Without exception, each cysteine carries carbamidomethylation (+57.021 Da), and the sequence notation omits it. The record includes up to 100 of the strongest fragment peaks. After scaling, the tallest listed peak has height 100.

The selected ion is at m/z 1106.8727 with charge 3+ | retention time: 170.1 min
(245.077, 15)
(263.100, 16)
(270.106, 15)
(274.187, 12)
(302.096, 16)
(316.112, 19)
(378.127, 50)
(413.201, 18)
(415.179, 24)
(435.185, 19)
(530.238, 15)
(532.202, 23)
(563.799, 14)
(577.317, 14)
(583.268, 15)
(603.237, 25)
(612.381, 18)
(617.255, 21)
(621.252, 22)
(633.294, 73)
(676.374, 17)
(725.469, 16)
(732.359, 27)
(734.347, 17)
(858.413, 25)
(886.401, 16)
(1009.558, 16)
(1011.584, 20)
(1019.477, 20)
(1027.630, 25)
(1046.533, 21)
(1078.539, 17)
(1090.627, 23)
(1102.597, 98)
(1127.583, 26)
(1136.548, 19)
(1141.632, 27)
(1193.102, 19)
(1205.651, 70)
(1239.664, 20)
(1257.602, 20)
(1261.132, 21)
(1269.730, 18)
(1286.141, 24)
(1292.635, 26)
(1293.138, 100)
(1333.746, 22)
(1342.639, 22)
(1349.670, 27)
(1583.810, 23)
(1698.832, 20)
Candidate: TAFDDAIAELDTLN(+0.98)EDSYKDSTLIM(+15.99)QLLR
Confidence in the match: likely
Neutral mass: 3317.596 Da
Fragment ions: 302.096 = internal DDA, 378.127 = internal FDD, 415.179 = internal DDAI, 435.185 = b_4, 532.202 = b_5-H2O, 603.237 = b_6-H2O, 612.381 = y_5-CH4SO, 621.252 = b_6, 676.374 = y_5, 725.469 = y_6-CH4SO, 734.347 = b_7, 1090.627 = y_9, 1136.548 = y_19++, 1193.102 = y_20++, 1205.651 = y_10, 1257.602 = y_21++, 1261.132 = y_22-CH4SO++, 1293.138 = y_22++, 1333.746 = y_11, 1349.670 = y_23++

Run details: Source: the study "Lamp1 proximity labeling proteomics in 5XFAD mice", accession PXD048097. The origin of the sample is Mus musculus. The sample: treatment: proximity labeling with Lamp1 bait. Digestion was done with trypsin. Instrument: Q Exactive, HCD.